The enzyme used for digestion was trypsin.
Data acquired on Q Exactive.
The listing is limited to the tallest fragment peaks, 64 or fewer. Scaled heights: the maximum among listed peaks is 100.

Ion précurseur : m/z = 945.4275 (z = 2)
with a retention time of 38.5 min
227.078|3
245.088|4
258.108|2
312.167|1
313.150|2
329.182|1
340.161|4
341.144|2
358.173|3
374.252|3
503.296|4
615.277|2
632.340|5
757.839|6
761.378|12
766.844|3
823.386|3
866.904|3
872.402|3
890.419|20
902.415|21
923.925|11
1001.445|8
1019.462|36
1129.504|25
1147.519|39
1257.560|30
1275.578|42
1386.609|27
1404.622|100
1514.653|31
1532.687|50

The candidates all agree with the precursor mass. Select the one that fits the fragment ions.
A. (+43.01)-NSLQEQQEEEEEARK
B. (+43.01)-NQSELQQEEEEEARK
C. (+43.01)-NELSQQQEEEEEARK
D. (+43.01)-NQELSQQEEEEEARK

(+43.01)-NSLQEQQEEEEEARK, candidate A. The number of matched b and y ions is 16 for A, 10 for B, 10 for C and 10 for D.

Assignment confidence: fairly confident, 90%
Explained peaks:
374.252  y3
503.296  y4
632.340  y5
761.378  y6
890.419  y7
1019.462  y8
1147.519  y9
1275.578  y10
1404.622  y11
1532.687  y12
766.844  y12++
823.386  y13++
866.904  y14++
245.088  b2
358.173  b3
615.277  b5
872.402  y7-H2O
1001.445  y8-H2O
1129.504  y9-H2O
1257.560  y10-H2O
1386.609  y11-H2O
1514.653  y12-H2O
757.839  y12-H2O++
227.078  b2-H2O
340.161  b3-H2O
341.144  b3-NH3
258.108  internal-QE
329.182  internal-SLQ